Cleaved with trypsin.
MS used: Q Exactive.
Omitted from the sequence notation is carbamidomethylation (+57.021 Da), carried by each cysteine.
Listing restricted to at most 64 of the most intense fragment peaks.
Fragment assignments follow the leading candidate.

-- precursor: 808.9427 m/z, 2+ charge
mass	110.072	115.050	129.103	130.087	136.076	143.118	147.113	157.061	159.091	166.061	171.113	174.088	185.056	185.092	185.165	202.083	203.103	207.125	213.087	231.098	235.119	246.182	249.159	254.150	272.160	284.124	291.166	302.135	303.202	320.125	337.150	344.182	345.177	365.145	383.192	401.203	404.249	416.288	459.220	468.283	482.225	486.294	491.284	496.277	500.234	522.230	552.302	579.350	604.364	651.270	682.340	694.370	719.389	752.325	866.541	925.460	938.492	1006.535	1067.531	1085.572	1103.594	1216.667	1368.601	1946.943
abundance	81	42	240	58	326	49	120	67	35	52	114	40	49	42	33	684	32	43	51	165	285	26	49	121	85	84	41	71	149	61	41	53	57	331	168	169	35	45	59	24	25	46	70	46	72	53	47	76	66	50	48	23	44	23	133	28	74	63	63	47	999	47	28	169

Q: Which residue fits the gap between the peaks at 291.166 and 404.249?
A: With a residue mass of 113.084, leucine or isoleucine (L/I) matches the gap of 113.083.

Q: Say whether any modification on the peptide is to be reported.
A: No, none to report.

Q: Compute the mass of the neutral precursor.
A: M = (m/z − 1.00728) × 2 = 1615.871 Da.

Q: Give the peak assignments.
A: y1 (147.113) | y3 (291.166) | y4 (404.249) | y5 (491.284) | y6 (604.364) | y7 (719.389) | y10 (1006.535) | y11 (1103.594) | y11^2+ (552.302) | y12 (1216.667) | b2 (171.113) | b3 (272.160) | b4 (401.203) | y1-H2O (129.103) | y1-NH3 (130.087) | y11-H2O (1085.572) | b3-H2O (254.150) | b4-H2O (383.192) | b5-H2O (496.277) | a2 (143.118) | int(ATE-H2O) (284.124) | int(ATE) (302.135) | int(TEI) (344.182) | int(SLSG) (345.177) | int(PSSID) (500.234)

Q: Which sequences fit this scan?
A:
1. VATEIPSSIDLSLSGK: near certain, 99%

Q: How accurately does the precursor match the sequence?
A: Theoretical m/z 808.9407; mass error +2.5 ppm.

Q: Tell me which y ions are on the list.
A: y1, y3, y4, y5, y6, y7, y10, y11 and y12.

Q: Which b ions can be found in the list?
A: b2, b3 and b4.